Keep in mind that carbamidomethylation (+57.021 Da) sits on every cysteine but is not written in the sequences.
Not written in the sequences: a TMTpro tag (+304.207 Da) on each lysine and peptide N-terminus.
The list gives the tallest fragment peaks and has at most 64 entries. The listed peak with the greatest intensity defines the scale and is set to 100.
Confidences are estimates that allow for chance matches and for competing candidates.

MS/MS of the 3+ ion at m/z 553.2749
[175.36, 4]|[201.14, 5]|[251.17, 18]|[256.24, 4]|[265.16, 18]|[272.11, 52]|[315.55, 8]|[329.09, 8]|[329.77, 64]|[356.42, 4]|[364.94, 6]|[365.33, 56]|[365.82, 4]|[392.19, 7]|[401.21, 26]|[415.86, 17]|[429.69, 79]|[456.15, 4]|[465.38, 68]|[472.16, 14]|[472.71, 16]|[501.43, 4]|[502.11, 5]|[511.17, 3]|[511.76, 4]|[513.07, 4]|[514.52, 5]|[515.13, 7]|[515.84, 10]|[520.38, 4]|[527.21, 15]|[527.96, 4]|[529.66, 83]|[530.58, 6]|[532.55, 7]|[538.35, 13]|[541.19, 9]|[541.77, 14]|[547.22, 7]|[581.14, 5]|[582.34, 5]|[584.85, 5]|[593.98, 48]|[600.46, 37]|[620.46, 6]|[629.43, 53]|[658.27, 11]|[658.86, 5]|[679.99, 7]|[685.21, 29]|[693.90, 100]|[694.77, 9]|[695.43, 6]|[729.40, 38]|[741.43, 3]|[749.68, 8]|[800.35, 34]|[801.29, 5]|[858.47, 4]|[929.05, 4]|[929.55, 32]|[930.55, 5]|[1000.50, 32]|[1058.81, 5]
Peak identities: 201.14 [y3 2+] | 265.16 [b2 2+] | 272.11 [y2] | 329.77 [b3 2+] | 365.33 [y6 2+ or b4 2+] | 401.21 [y3] | 429.69 [b5 2+] | 465.38 [y8 2+ or b6 2+] | 472.16 [y4] | 529.66 [b7 2+] | 593.98 [b8 2+] | 600.46 [y5] | 629.43 [b9 2+] | 658.27 [b3] | 685.21 [b10-H2O 2+ or b10-NH3 2+] | 693.90 [b10 2+] | 729.40 [y6 or b4] | 800.35 [y7] | 801.29 [y7 isotope] | 858.47 [b5] | 929.55 [y8 or b6] | 1000.50 [y9]
Proposed sequence: SHEAEAEQAEPR
Probability correct: 0.99
Modifications: only the fixed ones
Formula: C62[13C]7H109N19[15N]2O26
Monoisotopic mass: 1656.8028 Da
Mass error: +0.0 ppm
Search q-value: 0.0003
Protein match: Protein MANBAL (Manbal, Q9D8X0)
Taxon: Mus musculus
Observed mass: 1656.803 Da
Order not shown by the fragments: S1-H2, A4-E5, A6-E7, P11-R12

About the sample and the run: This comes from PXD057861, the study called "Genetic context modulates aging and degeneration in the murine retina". The sample was taken from Mus musculus. Recorded for this sample: material: retina; mixed conditions: nine mouse strains at 4, 12 and 18 months, both sexes, plus pooled carrier channel. Protease for the digest: trypsin. Spectra were recorded on Orbitrap Eclipse using CID fragmentation. Fragment tolerance: 0.5 m/z.